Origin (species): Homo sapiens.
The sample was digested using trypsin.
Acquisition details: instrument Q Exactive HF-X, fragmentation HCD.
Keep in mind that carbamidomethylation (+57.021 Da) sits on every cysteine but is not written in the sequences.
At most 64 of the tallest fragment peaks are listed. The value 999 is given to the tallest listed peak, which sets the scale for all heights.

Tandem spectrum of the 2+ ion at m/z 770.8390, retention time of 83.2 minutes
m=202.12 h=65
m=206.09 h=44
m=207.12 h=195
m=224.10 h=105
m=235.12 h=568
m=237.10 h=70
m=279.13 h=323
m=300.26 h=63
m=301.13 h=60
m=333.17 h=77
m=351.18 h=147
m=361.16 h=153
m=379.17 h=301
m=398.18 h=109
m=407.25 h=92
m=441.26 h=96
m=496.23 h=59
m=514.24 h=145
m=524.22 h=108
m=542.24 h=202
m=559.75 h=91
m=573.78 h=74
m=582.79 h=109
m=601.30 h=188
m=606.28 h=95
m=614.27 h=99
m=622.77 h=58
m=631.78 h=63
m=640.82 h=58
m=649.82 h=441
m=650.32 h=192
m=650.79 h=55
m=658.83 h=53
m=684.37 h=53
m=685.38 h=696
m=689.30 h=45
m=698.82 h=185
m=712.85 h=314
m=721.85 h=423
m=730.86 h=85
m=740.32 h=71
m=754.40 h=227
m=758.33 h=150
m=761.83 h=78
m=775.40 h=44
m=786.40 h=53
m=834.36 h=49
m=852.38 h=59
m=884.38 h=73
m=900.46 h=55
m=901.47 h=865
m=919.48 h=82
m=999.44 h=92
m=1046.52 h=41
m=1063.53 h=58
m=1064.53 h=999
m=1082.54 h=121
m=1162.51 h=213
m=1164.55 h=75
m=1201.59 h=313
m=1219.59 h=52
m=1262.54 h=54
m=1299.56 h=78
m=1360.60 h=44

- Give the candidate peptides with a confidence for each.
  GSPHYFS[+79.9663]PFR[+6.0201]PY
Match probability: 99%

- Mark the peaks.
  1064.53 -> y8-H3PO4 | 901.47 -> y7-H3PO4 | 685.38 -> y5 | 235.12 -> internal PH | 649.82 -> y10-H3PO4++ | 721.85 -> parent-H3PO4++ | 279.13 -> y2 | 1201.59 -> y9-H3PO4 | 379.17 -> b4 | 754.40 -> y6-H3PO4 | 1162.51 -> y8 | 542.24 -> b5 | 207.12 -> internal PH-CO | 601.30 -> y9-H3PO4++ | 698.82 -> y10++ | 361.16 -> b4-H2O | 758.33 -> b7-H3PO4 | 351.18 -> a4 | 514.24 -> a5 | 398.18 -> internal PHY | 582.79 -> b10-H3PO4++ | 524.22 -> b5-H2O | 224.10 -> b3-H2O | 441.26 -> y3 | 999.44 -> y7 | 407.25 -> internal PFR[+6.0201] | 761.83 -> parent-H2O++ | 1299.56 -> y9 | 1164.55 -> b10-H3PO4 | 631.78 -> b10++ | 301.13 -> internal HY | 852.38 -> y6 | 622.77 -> b10-H2O++ | 1262.54 -> b10 | 834.36 -> y6-H2O | 689.30 -> b6